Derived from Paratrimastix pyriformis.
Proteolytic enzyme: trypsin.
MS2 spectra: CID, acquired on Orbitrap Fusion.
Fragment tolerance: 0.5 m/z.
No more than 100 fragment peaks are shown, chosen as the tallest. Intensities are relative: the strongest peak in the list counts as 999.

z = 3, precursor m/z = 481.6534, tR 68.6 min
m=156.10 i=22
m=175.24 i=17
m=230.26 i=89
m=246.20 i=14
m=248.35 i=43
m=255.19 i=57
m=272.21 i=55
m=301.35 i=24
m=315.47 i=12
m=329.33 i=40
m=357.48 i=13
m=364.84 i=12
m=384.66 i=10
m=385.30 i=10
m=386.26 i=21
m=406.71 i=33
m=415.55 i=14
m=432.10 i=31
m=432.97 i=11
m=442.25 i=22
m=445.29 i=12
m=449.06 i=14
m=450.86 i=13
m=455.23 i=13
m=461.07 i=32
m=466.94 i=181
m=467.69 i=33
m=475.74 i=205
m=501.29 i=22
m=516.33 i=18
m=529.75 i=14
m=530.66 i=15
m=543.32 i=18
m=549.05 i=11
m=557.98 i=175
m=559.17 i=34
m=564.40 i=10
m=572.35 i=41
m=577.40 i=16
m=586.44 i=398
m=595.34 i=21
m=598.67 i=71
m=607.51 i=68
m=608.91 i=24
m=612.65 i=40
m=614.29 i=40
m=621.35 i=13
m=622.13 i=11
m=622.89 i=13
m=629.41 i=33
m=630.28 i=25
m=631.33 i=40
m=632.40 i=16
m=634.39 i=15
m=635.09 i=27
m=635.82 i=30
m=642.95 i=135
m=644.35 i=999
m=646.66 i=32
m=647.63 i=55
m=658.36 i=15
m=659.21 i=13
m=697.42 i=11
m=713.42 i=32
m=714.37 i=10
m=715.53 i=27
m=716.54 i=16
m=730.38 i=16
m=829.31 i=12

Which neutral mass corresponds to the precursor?
Evaluating 3 × (m/z − 1.00728) gives 1441.938 Da.

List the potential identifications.
(tmt)-VLTATVK(tmt)PR
Confidence: confident, 99%

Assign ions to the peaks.
255.19,y2-NH3
272.21,y2
301.35,a1
329.33,b1
475.74,precursor-H2O+++
501.29,y7++
557.98,y8++
586.44,b7++
614.29,b4
629.41,y3
635.09,b8++
715.53,b5
716.54,b5 iso1

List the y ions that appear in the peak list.
y2, y3, y7 and y8.

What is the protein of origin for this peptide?
Cullin-associated NEDD8-dissociated protein 1 (PAPYR_1660, A0ABQ8UUC3), residues 1278 to 1286.

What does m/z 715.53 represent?
m/z 715.53 is identified as b5, representing the first 5 residues (VLTAT), charge 1+.

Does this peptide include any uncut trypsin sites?
None were missed.